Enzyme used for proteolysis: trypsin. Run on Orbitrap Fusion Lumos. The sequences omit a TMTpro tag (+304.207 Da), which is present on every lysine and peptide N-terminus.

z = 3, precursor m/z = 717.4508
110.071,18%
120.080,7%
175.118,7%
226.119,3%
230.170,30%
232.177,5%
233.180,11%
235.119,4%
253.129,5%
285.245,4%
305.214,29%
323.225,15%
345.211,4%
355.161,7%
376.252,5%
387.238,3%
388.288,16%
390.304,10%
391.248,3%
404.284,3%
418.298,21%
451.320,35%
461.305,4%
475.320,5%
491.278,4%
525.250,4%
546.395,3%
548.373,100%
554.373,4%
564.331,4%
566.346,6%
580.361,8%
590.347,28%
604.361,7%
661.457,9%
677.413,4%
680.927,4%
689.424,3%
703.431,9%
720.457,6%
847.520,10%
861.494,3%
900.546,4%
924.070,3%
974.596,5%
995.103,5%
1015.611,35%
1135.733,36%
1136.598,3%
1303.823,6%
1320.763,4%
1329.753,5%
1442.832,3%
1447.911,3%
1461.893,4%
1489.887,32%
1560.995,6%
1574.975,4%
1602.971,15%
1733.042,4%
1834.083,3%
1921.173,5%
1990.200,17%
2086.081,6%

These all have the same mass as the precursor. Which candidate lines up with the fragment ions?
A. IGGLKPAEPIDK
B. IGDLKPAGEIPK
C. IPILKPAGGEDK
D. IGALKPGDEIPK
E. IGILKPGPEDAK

B.

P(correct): 99%
Annotation: [(451.320, "y1"), (548.373, "y2"), (661.457, "y3"), (847.520, "y5"), (1015.611, "y7"), (1447.911, "y8"), (1560.995, "y9"), (1733.042, "y11"), (418.298, "b1"), (475.320, "b2"), (590.347, "b3"), (703.431, "b4"), (1135.733, "b5"), (1303.823, "b7"), (680.927, "b8 2+"), (1489.887, "b9"), (1602.971, "b10"), (387.238, "y4-NH3 2+"), (900.546, "y6-H2O"), (390.304, "a1"), (1461.893, "a9"), (1574.975, "a10"), (226.119, "internal PAG"), (355.161, "internal PAGE"), (546.395, "internal LK"), (305.214, "whole tag")]